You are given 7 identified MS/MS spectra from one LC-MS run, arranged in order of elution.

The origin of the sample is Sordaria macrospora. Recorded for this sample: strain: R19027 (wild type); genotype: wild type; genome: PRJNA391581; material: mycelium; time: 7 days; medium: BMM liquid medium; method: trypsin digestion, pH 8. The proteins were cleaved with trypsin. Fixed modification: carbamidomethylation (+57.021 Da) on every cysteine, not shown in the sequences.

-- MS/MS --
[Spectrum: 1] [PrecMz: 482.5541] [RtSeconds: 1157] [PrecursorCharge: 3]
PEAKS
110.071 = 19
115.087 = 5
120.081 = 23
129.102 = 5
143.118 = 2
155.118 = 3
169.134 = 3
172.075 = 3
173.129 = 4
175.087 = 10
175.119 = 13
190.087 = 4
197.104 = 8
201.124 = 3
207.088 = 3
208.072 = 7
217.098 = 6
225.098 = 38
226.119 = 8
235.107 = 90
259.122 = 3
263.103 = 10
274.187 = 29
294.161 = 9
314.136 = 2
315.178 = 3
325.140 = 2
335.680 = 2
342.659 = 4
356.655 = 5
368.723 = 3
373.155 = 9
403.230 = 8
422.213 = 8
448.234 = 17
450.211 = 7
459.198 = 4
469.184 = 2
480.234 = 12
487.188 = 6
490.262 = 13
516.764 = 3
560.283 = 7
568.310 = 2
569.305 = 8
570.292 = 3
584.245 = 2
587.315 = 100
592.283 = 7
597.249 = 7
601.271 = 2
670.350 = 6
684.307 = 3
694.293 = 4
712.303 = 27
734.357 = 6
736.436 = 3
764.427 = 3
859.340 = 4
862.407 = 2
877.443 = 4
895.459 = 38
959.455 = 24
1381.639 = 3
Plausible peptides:
- DFSHPQM(ox)PSEVR | 0.99
Chemical formula: C61H92N18O21S
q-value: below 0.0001
Organism: Sordaria macrospora
Ion assignments: y1 = 175.12, y2 = 274.19, y3 = 403.23, y4 = 490.26, y5 = 587.32, y5(2+) = 294.16, y6 = 734.36, y7 = 862.41, y8 = 959.46, y8(2+) = 480.23, y10(2+) = 592.28, b2 = 263.10, b4 = 487.19, b5 = 584.25, b6 = 712.30, b6(2+) = 356.66, b7 = 859.34, y5-H2O = 569.31, y5-NH3 = 570.29, y6-CH4SO = 670.35, y8-CH4SO = 895.46, y8-CH4SO(2+) = 448.23, y10-CH4SO(2+) = 560.28, b4-H2O = 469.18, b6-H2O = 694.29, a2 = 235.11, a4 = 459.20, a6 = 684.31, internal-SH-CO = 197.10, internal-SH-H2O = 207.09, internal-SH = 225.10, internal-PQ = 226.12, internal-PSE = 314.14, internal-PQM(ox) = 373.16, internal-SHPQ = 450.21, imm H = 110.07, imm F = 120.08

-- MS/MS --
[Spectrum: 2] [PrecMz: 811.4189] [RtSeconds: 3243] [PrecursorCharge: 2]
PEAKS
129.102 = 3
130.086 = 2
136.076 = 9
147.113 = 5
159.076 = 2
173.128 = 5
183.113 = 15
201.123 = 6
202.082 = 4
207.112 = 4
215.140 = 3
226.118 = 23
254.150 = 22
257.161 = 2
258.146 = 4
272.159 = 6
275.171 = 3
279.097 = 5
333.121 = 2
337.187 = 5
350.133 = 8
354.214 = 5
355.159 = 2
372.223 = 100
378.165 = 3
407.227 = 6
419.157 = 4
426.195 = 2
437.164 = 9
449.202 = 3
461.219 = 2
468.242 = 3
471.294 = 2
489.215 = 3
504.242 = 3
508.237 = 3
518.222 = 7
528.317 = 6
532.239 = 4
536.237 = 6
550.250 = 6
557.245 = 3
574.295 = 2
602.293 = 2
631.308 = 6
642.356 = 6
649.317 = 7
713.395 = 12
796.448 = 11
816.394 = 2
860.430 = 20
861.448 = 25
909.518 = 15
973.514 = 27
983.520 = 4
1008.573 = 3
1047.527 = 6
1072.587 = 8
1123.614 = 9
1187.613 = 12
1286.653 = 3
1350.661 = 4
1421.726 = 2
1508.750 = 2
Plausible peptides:
- ISAYDVIM(ox)ANGVPQK | 0.99
Chemical formula: C71H116N18O23S
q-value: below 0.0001
Organism: Sordaria macrospora
Ion assignments: y1 = 147.11, y2 = 275.17, y3 = 372.22, y4 = 471.29, y5 = 528.32, y6 = 642.36, y7 = 713.40, y8 = 860.43, y9 = 973.51, y10 = 1072.59, y11 = 1187.61, y12 = 1350.66, y13 = 1421.73, y14 = 1508.75, b2 = 201.12, b3 = 272.16, b5 = 550.25, b6 = 649.32, y1-H2O = 129.10, y1-NH3 = 130.09, y2-H2O = 257.16, y2-NH3 = 258.15, y3-H2O = 354.21, y9-CH4SO = 909.52, y11-CH4SO = 1123.61, b2-H2O = 183.11, b3-H2O = 254.15, b5-H2O = 532.24, b6-H2O = 631.31, a2 = 173.13, internal-SA = 159.08, internal-PQ = 226.12, internal-YD = 279.10, internal-M(ox)AN = 333.12, internal-AYD = 350.13, internal-YDV = 378.17, internal-SAYD = 437.16, internal-AYDV = 449.20, imm Y = 136.08

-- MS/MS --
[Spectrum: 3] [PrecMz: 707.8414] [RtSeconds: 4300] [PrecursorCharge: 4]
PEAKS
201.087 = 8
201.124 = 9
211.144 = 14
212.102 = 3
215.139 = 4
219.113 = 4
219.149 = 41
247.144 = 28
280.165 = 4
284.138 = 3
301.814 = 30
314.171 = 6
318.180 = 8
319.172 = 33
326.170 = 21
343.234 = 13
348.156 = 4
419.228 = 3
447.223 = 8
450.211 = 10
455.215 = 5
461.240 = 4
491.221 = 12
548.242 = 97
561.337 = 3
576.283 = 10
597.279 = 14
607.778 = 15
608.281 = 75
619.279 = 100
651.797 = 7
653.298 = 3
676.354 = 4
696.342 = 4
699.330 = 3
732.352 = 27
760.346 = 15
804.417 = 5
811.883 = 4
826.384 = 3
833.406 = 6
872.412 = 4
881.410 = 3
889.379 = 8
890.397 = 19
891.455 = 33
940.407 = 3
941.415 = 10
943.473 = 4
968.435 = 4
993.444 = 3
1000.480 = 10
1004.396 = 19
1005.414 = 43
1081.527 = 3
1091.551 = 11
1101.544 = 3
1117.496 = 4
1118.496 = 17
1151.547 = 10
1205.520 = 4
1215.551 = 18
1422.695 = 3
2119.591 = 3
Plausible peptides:
- VFAELSDLSQVHGGSPWGAGTLAGGDGSR | 0.90
Chemical formula: C122H186N36O42
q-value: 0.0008
Organism: Sordaria macrospora
Ion assignments: y3 = 319.17, y5 = 491.22, y6 = 548.24, y7 = 619.28, y9 = 833.41, b2 = 247.14, b3 = 318.18, b4 = 447.22, y12-H2O = 1000.48, b14-H2O = 1422.70, a2 = 219.15, a4 = 419.23, internal-AE = 201.09, internal-TL = 215.14, internal-FA = 219.11, internal-PW = 284.14, internal-AEL = 314.17, internal-FAE = 348.16, internal-FAEL = 461.24
Further peaks fit a co-eluting peptide: LSPLDEYFAM(ox)GR (2+), giving b2 = 201.12, y4 = 450.21, y5 = 597.28, y6 = 760.35, y9 = 1117.50

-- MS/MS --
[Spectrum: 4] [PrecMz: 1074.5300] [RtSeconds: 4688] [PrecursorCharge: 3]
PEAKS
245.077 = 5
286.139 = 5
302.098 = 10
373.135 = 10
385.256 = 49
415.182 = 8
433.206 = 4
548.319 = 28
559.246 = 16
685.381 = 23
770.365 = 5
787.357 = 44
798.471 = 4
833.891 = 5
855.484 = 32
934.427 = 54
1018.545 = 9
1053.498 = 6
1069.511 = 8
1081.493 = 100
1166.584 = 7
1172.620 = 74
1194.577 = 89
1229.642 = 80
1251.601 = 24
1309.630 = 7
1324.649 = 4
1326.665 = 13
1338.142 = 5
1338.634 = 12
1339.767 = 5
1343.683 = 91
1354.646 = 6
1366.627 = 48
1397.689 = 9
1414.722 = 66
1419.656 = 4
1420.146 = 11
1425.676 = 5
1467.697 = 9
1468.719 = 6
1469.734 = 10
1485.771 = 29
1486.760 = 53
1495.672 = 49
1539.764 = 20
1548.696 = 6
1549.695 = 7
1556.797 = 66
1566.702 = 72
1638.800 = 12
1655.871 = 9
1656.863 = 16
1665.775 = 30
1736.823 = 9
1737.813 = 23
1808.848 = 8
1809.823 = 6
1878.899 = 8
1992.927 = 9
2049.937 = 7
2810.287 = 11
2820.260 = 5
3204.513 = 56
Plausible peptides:
- RGTEDLDFFIGDEAVAAANGPGYGLHYPIR | 0.99
Chemical formula: C145H213N39O45
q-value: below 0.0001
Organism: Sordaria macrospora
Ion assignments: y3 = 385.26, y4 = 548.32, y5 = 685.38, y7 = 855.48, y8 = 1018.55, y10 = 1172.62, y11 = 1229.64, y12 = 1343.68, y13 = 1414.72, y14 = 1485.77, y15 = 1556.80, y16 = 1655.87, b5 = 559.25, b7 = 787.36, b8 = 934.43, b9 = 1081.49, b10 = 1194.58, b11 = 1251.60, b12 = 1366.63, b13 = 1495.67, b14 = 1566.70, b15 = 1665.78, b16 = 1736.82, b18 = 1878.90, b19 = 1992.93, b20 = 2049.94, b28(2+) = 1467.70, y12-NH3 = 1326.67, y13-NH3 = 1397.69, y14-NH3 = 1468.72, y15-NH3 = 1539.76, b14-H2O = 1548.70, a9 = 1053.50, a10 = 1166.58, a12 = 1338.63, internal-ED = 245.08, internal-IGD = 286.14, internal-GDE = 302.10, internal-GDEA = 373.14, internal-IGDE = 415.18, internal-FIGD = 433.21, y14-NH3 iso1 = 1469.73, b14-H2O iso1 = 1549.70, y16 iso1 = 1656.86

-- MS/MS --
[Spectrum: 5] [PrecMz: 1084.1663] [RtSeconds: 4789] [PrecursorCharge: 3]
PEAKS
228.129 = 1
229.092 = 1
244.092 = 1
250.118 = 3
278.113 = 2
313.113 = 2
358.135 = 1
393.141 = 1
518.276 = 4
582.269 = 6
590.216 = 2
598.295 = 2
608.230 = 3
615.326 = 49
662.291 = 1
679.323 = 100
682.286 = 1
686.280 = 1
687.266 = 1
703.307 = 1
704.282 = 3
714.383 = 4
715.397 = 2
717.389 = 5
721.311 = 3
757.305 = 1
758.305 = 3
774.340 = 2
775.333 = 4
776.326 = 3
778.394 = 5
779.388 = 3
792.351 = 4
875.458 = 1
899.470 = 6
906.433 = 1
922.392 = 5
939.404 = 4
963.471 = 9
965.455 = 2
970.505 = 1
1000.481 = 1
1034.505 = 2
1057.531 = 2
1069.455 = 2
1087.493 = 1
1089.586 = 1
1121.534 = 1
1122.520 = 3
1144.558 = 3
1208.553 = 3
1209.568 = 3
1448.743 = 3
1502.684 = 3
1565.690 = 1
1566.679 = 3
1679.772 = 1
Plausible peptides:
- NYDNTLAFFSGNEVINNESSAGQVPPYM(ox)R | 0.99
Chemical formula: C141H208N38O49S
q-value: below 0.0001
Organism: Sordaria macrospora
Ion assignments: y4 = 582.27, y5 = 679.32, y6 = 778.39, y7 = 906.43, y8 = 963.47, y9 = 1034.51, y10 = 1121.53, y11 = 1208.55, y14 = 1565.69, b2 = 278.11, b3 = 393.14, b5 = 608.23, b6 = 721.31, b7 = 792.35, b8 = 939.40, y5-CH4SO = 615.33, y5-NH3 = 662.29, y8-CH4SO = 899.47, y9-CH4SO = 970.51, b5-H2O = 590.22, b6-H2O = 703.31, b6-NH3 = 704.28, b7-H2O = 774.34, b7-NH3 = 775.33, b8-NH3 = 922.39, b9-NH3 = 1069.46, a2 = 250.12, internal-NN = 229.09, internal-NE = 244.09, internal-NNE = 358.14

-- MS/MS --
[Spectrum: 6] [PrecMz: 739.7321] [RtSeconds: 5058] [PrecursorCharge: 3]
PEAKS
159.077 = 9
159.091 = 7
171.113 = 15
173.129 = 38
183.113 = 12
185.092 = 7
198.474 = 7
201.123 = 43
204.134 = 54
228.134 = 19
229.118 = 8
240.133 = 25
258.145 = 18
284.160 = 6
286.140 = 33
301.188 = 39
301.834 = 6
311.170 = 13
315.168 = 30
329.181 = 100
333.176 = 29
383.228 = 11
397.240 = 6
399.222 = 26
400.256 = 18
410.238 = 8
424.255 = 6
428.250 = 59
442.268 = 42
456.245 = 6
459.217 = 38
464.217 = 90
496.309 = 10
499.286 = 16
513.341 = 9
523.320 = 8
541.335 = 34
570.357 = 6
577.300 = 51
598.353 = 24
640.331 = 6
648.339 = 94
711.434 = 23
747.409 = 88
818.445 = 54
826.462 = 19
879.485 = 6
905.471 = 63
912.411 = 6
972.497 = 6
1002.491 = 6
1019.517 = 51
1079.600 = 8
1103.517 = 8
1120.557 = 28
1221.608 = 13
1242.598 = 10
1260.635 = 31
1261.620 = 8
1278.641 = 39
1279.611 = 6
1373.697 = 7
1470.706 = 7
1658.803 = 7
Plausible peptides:
- VTGAVIGIDLGTTNSAVAIMEGK | 0.99
Chemical formula: C95H165N25O33S
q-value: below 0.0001
Organism: Sordaria macrospora
Ion assignments: y2 = 204.13, y3 = 333.18, y4 = 464.22, y5 = 577.30, y6 = 648.34, y7 = 747.41, y8 = 818.45, y9 = 905.47, y10 = 1019.52, y11 = 1120.56, y12 = 1221.61, y13 = 1278.64, b2 = 201.12, b3 = 258.15, b4 = 329.18, b5 = 428.25, b6 = 541.34, b7 = 598.35, b8 = 711.43, b9 = 826.46, y3-H2O = 315.17, y10-NH3 = 1002.49, y13-H2O = 1260.64, y13-NH3 = 1261.62, y14-H2O = 1373.70, b2-H2O = 183.11, b3-H2O = 240.13, b4-H2O = 311.17, b5-H2O = 410.24, b6-H2O = 523.32, b12-H2O = 1079.60, a2 = 173.13, a4 = 301.19, a5 = 400.26, a6 = 513.34, a7 = 570.36, internal-TG = 159.08, internal-AV = 171.11, internal-GAV = 228.13, internal-ID = 229.12, internal-GID = 286.14, internal-IGID = 399.22

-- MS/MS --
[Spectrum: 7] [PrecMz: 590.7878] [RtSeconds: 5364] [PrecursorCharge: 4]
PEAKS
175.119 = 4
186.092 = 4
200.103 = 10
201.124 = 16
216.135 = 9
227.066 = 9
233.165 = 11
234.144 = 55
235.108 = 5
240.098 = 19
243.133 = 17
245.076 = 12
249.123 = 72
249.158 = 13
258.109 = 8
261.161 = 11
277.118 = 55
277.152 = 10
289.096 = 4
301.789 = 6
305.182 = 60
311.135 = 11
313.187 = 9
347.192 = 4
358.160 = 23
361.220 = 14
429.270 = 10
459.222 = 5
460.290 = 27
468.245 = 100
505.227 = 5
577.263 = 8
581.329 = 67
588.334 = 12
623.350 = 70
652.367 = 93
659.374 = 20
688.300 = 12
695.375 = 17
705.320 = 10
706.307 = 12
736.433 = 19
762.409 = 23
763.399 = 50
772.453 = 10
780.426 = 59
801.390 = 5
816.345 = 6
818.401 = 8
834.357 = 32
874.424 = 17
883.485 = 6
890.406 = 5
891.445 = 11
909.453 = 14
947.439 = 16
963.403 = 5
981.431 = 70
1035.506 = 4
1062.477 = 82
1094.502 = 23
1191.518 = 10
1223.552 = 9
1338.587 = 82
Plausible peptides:
- FEGDKEQFLEDLEQALYASK | 0.99
Chemical formula: C106H158N24O37
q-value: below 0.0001
Organism: Sordaria macrospora
Ion assignments: y2 = 234.14, y3 = 305.18, y4 = 468.25, y5 = 581.33, y6 = 652.37, y7 = 780.43, b2 = 277.12, b5 = 577.26, b6 = 706.31, b7 = 834.36, b8 = 981.43, b10 = 1223.55, b11 = 1338.59, b15(2+) = 890.41, y2-H2O = 216.14, y7-H2O = 762.41, y7-NH3 = 763.40, b6-H2O = 688.30, b7-H2O = 816.35, a2 = 249.12, internal-QA = 200.10, internal-ED-H2O = 227.07, internal-FL-CO = 233.17, internal-YA = 235.11, internal-EQ-H2O = 240.10, internal-LE = 243.13, internal-ED = 245.08, internal-LY-CO = 249.16, internal-EQ = 258.11, internal-FL = 261.16, internal-LY = 277.15, internal-QAL = 313.19, internal-LED = 358.16, internal-FLED = 505.23
Further peaks fit a co-eluting peptide: VLCQLADSFIYVVSR (3+), giving y1 = 175.12, y3 = 361.22, y4 = 460.29, y5 = 623.35, y6 = 736.43